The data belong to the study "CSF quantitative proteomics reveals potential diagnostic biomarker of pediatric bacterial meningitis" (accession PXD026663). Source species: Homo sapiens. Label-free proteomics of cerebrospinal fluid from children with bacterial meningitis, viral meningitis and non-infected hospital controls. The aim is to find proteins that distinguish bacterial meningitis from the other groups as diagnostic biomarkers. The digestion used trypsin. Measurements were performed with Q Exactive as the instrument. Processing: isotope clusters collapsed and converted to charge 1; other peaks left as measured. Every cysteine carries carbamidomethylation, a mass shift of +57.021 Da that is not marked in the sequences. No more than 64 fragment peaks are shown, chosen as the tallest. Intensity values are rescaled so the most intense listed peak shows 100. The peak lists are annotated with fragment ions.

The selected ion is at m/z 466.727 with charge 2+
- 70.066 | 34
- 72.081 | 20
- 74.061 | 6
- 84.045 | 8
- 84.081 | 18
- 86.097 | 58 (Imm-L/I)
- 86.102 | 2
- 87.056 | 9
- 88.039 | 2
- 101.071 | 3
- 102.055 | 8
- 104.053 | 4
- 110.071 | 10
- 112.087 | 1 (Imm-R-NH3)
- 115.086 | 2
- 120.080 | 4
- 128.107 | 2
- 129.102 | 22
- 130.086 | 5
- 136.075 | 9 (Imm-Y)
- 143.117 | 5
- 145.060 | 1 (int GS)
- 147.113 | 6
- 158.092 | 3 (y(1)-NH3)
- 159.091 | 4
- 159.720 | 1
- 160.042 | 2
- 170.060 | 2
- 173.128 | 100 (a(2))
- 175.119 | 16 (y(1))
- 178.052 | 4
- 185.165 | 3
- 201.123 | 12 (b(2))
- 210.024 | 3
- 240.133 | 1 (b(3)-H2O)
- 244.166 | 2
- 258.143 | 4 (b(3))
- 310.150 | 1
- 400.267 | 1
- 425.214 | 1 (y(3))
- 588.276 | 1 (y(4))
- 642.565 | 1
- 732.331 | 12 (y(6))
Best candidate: SLGSYSYR, 0.95
PTMs: none
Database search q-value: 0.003
Observed mass: 931.439 Da
Termini: one end was not made by the enzyme
Order not shown by the fragments: S1-L2, S6-Y7